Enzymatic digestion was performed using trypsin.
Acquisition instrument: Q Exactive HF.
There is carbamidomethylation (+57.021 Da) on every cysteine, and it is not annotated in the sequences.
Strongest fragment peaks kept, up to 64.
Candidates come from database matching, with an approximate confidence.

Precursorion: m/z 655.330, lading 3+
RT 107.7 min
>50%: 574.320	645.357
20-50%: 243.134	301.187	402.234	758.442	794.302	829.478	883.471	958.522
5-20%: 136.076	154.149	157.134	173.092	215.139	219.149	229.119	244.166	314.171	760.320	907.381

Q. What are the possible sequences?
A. VFCEEELVEAIATATGPK
Reliability: almost certain, 99%

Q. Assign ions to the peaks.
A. int(AT) (173.092) | int(EL-CO) (215.139) | a2 (219.149) | int(VE) (229.119) | int(EL) (243.134) | y2 (244.166) | y3 (301.187) | int(EAI) (314.171) | y4 (402.234) | y6 (574.320) | y7 (645.357) | y8 (758.442) | b6 (794.302) | y9 (829.478) | b7 (907.381) | y10 (958.522)